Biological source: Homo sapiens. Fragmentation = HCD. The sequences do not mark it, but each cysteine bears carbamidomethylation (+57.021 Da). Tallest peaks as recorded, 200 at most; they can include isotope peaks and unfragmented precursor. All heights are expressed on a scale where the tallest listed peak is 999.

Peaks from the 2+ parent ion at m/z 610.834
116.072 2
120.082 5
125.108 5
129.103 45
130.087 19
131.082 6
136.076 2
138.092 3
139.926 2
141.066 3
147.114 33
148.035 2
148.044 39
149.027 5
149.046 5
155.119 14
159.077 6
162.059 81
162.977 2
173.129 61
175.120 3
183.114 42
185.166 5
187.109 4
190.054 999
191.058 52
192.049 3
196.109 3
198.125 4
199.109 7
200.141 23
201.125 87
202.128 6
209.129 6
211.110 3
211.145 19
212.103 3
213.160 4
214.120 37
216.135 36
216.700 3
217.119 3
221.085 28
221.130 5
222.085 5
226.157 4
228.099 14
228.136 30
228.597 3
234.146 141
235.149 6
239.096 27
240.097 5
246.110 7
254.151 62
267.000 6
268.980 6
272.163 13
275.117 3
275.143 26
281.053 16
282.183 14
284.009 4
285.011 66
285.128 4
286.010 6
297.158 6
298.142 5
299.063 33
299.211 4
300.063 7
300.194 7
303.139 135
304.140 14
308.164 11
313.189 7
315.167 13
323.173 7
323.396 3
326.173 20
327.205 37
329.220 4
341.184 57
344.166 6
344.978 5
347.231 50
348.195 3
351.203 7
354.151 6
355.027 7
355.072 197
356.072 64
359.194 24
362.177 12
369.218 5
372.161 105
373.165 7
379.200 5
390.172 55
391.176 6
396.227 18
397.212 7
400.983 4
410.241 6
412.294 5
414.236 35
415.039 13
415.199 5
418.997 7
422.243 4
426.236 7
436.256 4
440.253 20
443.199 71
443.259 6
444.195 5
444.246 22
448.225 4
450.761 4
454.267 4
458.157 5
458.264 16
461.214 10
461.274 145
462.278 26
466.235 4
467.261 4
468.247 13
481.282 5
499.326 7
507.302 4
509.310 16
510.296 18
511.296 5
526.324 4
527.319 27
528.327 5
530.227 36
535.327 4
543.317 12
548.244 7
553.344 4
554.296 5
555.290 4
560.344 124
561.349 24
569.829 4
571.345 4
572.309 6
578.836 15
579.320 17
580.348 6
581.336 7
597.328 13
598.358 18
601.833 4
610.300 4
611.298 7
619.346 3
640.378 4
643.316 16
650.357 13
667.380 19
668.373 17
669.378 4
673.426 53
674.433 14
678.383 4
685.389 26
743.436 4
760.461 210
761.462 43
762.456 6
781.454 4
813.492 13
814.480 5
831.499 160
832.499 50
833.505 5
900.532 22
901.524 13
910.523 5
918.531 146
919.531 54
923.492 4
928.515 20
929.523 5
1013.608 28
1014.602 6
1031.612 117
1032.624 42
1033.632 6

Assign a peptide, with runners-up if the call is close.
[Acetyl]-M[Oxidation]LSASLVNISK, 0.99

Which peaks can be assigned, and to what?
147.114 -> y1+, 234.146 -> y2+, 347.231 -> y3+, 461.274 -> y4+, 560.344 -> y5+, 673.426 -> y6+, 760.461 -> y7+, 831.499 -> y8+, 918.531 -> y9+, 1031.612 -> y10+, 190.054 -> b1+, 303.139 -> b2+, 390.172 -> b3+, 461.214 -> b4+, 548.244 -> b5+, 129.103 -> y1-H2O+, 130.087 -> y1-NH3+, 216.135 -> y2-H2O+, 217.119 -> y2-NH3+, 329.220 -> y3-H2O+, 443.259 -> y4-H2O+, 444.246 -> y4-NH3+, 543.317 -> y5-NH3+, 272.163 -> y5-NH3++, 743.436 -> y7-NH3+, 813.492 -> y8-H2O+, 450.761 -> y9-H2O++, 1013.608 -> y10-H2O+, 507.302 -> y10-H2O++, 285.128 -> b2-H2O+, 326.173 -> b3-CH4SO+, 372.161 -> b3-H2O+, 397.212 -> b4-CH4SO+, 443.199 -> b4-H2O+, 530.227 -> b5-H2O+, 597.328 -> b6-CH4SO+, 643.316 -> b6-H2O+, 162.059 -> a1+, 275.143 -> a2+, 362.177 -> a3+, 578.836 -> precursor-CH4SO++, 601.833 -> precursor-H2O++, 131.082 -> int SA-CO, 141.066 -> int SA-H2O, 159.077 -> int SA, 173.129 -> int LS-CO, 183.114 -> int LS-H2O, 185.166 -> int LV-CO, 200.141 -> int NI-CO, 201.125 -> int LS, 213.160 -> int LV, 214.120 -> int VN, 228.099 -> int SAS-H2O, 228.136 -> int NI, 246.110 -> int SAS, 282.183 -> int SLV-H2O, 297.158 -> int NIS-H2O, 300.194 -> int SLV, 315.167 -> int NIS, 327.205 -> int LVN, 359.194 -> int LSAS, 414.236 -> int SLVN, 191.058 -> b1+ isotope, 202.128 -> int LS isotope, 235.149 -> y2+ isotope, 304.140 -> b2+ isotope, 373.165 -> b3-H2O+ isotope, 391.176 -> b3+ isotope, 462.278 -> y4+ isotope, 561.349 -> y5+ isotope, 674.433 -> y6+ isotope, 761.462 -> y7+ isotope, 832.499 -> y8+ isotope, 833.505 -> y8+ 2nd isotope, 919.531 -> y9+ isotope, 1032.624 -> y10+ isotope, 1033.632 -> y10+ 2nd isotope

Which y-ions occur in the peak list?
y1, y2, y3, y4, y5, y6, y7, y8, y9 and y10.

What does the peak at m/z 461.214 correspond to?
The peak at m/z 461.214 is the ion b4+, which here means the first 4 residues (MLSA), charge 1+.

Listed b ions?
b1, b2, b3, b4 and b5.

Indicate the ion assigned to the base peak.
That's b1+ at m/z 190.054, in other words the first residue (M), charge 1+.